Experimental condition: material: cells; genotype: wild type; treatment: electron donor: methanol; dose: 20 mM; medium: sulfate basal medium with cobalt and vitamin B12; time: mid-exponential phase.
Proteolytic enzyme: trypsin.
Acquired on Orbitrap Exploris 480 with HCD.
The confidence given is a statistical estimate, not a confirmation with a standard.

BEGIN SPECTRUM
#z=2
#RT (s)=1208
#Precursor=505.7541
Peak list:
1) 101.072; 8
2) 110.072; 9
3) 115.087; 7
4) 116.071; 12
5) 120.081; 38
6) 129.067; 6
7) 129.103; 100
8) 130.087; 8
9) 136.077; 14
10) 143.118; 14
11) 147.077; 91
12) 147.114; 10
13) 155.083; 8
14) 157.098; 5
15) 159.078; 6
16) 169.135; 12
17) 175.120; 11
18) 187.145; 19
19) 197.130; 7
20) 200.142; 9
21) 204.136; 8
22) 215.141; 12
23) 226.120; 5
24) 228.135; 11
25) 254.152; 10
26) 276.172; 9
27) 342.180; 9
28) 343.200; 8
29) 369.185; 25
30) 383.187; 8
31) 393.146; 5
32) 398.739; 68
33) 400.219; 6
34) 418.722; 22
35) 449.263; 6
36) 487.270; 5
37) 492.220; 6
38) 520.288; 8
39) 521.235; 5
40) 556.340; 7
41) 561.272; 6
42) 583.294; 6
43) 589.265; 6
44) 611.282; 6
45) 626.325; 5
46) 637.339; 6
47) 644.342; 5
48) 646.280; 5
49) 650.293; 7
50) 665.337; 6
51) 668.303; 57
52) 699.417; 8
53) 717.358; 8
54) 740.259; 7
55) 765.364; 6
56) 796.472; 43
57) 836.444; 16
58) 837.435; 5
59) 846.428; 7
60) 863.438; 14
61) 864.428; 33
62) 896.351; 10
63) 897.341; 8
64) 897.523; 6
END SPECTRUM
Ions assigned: immonium F at 120.081, y2-18 at 129.067, immonium Y at 136.077, y2 at 147.077, y3-18 at 228.135, internal GPV at 254.152, b2 at 276.172, y4 at 343.200, b7^2+ at 383.187, internal DGYG at 393.146, y5 at 400.219, a5 at 583.294, b5 at 611.282, b6-18 at 650.293, b6 at 668.303, b7 at 765.364, b8-18 at 846.428, y9 at 863.438, b8 at 864.428
Top candidate: FKDGYGPVGA, probability 99%
Modifications: none | Theoretical neutral mass: 1009.4869 Da | Precursor mass error: +6.7 ppm | Explained intensity: 37% | Bond coverage: 6 of 9 | Protein: Adenylyl-sulfate reductase subunit alpha (aprA, A0A4P6HRV0) | Observed mass: 1009.494 Da